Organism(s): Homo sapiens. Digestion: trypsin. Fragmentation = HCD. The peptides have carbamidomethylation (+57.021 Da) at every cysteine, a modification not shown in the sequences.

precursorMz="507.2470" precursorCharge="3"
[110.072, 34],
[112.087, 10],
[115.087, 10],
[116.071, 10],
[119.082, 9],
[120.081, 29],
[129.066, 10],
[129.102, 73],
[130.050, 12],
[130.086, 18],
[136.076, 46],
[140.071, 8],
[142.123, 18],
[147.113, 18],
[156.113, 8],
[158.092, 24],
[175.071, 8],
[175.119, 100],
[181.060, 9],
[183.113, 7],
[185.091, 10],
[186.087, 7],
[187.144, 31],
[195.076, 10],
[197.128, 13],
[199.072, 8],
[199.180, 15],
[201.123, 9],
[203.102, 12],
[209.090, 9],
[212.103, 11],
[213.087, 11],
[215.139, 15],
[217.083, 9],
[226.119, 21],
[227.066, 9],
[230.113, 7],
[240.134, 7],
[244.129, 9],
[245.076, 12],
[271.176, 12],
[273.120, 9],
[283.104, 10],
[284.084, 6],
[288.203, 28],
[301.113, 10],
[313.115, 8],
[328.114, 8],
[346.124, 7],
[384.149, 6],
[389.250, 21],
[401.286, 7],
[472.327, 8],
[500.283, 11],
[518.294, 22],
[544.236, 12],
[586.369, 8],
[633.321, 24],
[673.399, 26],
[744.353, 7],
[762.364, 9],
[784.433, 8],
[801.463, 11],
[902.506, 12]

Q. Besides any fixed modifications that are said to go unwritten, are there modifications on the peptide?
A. No, there is none to report.

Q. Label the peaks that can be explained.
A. 175.119: y1, 288.203: y2, 389.250: y3, 518.294: y4, 633.321: y5, 762.364: y6, 244.129: b2, 544.236: b5, 158.092: y1-NH3, 271.176: y2-NH3, 500.283: y4-H2O, 744.353: y6-H2O, 226.119: b2-H2O, 301.113: QGD internal, 328.114: TED-H2O internal, 346.124: TED internal, 112.087: immonium R-NH3

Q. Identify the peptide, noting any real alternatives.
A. DKQGDITEDETIR
Confidence: 98%

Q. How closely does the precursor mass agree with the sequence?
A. theoretical_mz=507.2460; error=+2.0 ppm.

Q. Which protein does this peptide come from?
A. Vacuolar protein-sorting-associated protein 36 (VPS36, Q86VN1), residues 204 to 216.

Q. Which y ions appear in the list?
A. y1, y2, y3, y4, y5 and y6.

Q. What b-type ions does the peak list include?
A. b2 and b5.